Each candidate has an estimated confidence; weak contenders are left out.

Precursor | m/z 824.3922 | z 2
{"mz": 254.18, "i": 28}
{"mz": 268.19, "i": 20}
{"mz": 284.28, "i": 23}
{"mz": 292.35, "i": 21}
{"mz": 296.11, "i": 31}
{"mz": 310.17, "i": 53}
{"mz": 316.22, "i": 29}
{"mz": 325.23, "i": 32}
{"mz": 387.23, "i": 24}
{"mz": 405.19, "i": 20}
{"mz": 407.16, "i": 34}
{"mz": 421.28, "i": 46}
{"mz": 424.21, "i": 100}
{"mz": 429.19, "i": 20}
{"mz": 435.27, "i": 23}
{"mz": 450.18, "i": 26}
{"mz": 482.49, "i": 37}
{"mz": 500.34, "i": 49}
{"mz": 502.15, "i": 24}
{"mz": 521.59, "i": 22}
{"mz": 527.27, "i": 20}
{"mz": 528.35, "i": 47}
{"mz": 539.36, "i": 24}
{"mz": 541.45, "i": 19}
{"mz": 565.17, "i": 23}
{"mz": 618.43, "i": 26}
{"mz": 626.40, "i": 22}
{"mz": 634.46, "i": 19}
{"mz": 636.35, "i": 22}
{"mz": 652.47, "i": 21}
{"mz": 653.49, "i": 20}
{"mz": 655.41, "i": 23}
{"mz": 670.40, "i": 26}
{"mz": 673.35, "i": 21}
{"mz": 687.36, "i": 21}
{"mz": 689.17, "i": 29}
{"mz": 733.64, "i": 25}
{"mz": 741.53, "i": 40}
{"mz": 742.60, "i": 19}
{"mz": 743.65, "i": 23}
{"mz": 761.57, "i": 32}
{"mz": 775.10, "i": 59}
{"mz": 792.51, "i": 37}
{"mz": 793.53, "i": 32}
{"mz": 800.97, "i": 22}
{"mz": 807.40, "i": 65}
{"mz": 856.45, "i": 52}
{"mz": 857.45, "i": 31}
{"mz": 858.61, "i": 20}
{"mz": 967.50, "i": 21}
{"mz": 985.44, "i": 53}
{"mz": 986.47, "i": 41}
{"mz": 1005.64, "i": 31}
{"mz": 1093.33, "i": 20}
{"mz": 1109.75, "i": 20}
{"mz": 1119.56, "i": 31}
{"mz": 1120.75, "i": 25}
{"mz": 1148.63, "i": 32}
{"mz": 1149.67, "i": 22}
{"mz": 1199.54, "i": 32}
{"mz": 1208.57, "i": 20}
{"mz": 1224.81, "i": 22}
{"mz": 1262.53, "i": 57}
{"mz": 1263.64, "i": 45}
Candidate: ASVKNYEGM(+15.99)IDNYK, 0.99
Mods: oxidation on M9; Elemental formula: C71H110N18O25S; Mass error: +5.4 ppm; Share of listed intensity explained: 32%; Cleavages seen: 8 of 13; Protein: Outer dense fiber protein 2 (Odf2, A3KGV1); Protein positions: 534-547; Neutral mass: 1646.770 Da; Stretches of unproven order: A1-K4, G8-M9, Y13-K14
Ions assigned: y2 (310.17), y3 (424.21), b5 (500.34), y4 (539.36), y5 (652.47), b7 (792.51), y7 (856.45), y7 M+1 (857.45), y8-H2O (967.50), y8 (985.44), y8 M+1 (986.47), y9 (1148.63), y9 M+1 (1149.67), y10 (1262.53), y10 M+1 (1263.64)

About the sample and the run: Species of origin: Mus musculus. The study asks how loss of protamine 2 causes secondary sperm defects in mice. Epididymal sperm proteomes of Prm2-deficient, heterozygous and wild-type males were compared by label-free quantitative proteomics. Sperm lysed in RIPA with DTT; SDS-PAGE, lanes cut into 12 fractions, in-gel tryptic digestion; nanoAcquity LC on HSS-T3 C18 column coupled to LTQ Orbitrap Elite; label-free quantification. The protease here was trypsin. The measurements used LTQ Orbitrap Elite as the mass spectrometer and CID for fragmentation. Fragments were measured at unit resolution, so match them within 0.5 m/z.